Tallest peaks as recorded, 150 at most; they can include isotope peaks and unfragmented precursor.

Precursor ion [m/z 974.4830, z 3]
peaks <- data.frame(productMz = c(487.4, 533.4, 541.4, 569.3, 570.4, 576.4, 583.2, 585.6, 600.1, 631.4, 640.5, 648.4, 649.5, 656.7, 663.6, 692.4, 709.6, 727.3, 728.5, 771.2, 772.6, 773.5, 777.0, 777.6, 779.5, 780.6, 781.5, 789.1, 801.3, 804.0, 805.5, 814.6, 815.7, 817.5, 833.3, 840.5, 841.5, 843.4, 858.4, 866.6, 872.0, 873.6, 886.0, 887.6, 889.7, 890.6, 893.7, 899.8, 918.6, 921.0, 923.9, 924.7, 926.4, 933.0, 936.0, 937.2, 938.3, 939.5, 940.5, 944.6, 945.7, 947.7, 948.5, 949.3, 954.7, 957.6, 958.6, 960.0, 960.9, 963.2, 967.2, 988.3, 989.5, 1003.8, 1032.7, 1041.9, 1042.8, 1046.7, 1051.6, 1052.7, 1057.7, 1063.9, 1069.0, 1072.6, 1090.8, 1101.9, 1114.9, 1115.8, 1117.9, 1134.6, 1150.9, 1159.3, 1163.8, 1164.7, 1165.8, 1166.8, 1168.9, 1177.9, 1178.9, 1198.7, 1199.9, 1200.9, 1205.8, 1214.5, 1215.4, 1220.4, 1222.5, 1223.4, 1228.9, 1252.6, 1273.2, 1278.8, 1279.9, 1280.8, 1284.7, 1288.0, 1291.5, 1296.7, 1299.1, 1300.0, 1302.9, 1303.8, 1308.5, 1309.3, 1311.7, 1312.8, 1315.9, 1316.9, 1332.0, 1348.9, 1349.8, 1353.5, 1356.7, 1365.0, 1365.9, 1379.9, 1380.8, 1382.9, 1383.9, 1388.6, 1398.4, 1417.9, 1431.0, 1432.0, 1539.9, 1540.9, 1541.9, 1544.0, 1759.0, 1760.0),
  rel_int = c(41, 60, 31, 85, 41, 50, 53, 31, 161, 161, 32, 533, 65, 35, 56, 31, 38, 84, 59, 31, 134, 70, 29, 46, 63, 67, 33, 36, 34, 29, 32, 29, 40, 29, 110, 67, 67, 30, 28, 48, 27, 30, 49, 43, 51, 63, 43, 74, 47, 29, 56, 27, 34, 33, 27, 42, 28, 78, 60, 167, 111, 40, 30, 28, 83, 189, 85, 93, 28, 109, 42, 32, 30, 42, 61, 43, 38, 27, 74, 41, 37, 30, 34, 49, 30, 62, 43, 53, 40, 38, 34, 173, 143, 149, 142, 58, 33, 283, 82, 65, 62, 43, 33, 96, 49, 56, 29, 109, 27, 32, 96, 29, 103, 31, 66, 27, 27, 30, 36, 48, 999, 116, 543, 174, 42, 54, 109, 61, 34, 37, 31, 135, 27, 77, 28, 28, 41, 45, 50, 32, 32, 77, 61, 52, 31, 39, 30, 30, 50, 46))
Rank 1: [Carbamidomethyl]-HLGGFPISGQFLAC[Carbamidomethyl]TNPQVIEQHDAK
ID confidence: speculative, 30%
Other possibilities: H[Carbamidomethyl]LGGFPISGQFLAC[Carbamidomethyl]TNPQVIEQHDAK [speculative, 5%]; something unlisted [fair, 65%]
The peaks do not settle the modification site.
Peak assignments, taking the likeliest candidate:
b(5) 569.3
b(5) isotope 570.4
b(11) 2+ 600.1
b(6)-H2O 648.4
b(6)-H2O isotope 649.5
y(6) 727.3
b(7) 779.5
y(7) 840.5
y(8) 939.5
y(8) isotope 940.5
b(10) 1051.6
b(10) isotope 1052.7
y(10) 1164.7
b(11) 1198.7
b(12) 1311.7

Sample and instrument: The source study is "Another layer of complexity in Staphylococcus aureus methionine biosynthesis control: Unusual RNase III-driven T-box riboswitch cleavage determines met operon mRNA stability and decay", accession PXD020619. Species sampled: Staphylococcus aureus subsp. aureus str. Newman. The peptides result from digestion with trypsin. Fragmentation by CID. Fragments were measured at unit resolution, so match them within 0.5 m/z.